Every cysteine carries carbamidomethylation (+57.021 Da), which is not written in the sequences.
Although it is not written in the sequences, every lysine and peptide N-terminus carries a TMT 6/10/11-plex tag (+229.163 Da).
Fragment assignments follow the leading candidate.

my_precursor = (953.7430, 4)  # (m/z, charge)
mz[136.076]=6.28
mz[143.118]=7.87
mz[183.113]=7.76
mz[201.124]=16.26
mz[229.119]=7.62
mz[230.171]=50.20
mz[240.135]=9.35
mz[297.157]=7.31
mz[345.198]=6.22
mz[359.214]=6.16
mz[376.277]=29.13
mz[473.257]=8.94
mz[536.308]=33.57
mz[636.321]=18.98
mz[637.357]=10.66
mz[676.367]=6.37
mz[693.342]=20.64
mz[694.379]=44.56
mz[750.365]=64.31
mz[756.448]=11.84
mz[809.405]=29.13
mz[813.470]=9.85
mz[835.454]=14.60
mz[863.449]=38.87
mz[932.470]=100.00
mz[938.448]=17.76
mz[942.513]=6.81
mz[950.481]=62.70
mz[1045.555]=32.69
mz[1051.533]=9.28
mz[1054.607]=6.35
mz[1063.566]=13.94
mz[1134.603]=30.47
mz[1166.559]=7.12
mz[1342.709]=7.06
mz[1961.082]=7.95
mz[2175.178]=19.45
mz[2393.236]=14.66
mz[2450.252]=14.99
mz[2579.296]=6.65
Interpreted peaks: {"y1": 376.277, "y2": 536.308, "y3": 637.357, "y4": 694.379, "y5": 809.405, "y6": 938.448, "y7": 1051.533, "y8": 1166.559, "y17": 2393.236, "y18": 2450.252, "y19": 2579.296, "b1": 345.198, "b3": 473.257, "b4": 636.321, "b5": 693.342, "b6": 750.365, "b7": 863.449, "b8": 950.481, "b9": 1063.566, "b10": 1134.603, "b16": 1961.082, "b18": 2175.178, "y4-H2O": 676.367, "b8-H2O": 932.470, "b9-H2O": 1045.555, "a7": 835.454, "IS-H2O internal": 183.113, "IS internal": 201.124, "VE internal": 229.119, "PSKVD internal": 756.448, "immonium Y": 136.076, "cleaved tag": 230.171}
Candidates, best first: {"DAGYGGISLAVEGPSKVDIQTEDLEDGTCK": "99%"}
Modified residues: only the fixed ones
Calculated mass: 3810.9442 Da
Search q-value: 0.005
Protein match: Filamin-B (FLNB, O75369)
Residues: 2029-2058
Neutral mass: 3810.943 Da
Order not fixed by the main ion series: A2-G3, P14-K16, V17-D18, I19-E22

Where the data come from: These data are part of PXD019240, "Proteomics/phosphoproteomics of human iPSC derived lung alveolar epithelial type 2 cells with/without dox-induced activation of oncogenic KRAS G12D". Sample: Homo sapiens. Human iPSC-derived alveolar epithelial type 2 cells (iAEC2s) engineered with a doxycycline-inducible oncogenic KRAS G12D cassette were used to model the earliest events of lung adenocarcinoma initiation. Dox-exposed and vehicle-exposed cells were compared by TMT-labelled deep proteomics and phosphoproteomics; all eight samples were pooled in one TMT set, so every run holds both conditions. Conditions of this sample: strain: iPSC line with NKX2-1 GFP and SFTPC tdTomato reporters; material: iPSC-derived alveolar epithelial type 2 cells; genotype: doxycycline-inducible KRAS G12D in AAVS1; extract: whole proteome; tmt mix: doxycycline vs vehicle. Protease: trypsin. Which instrument? Q Exactive HF-X. Charge deconvolution was applied to those fragments whose charge was readable.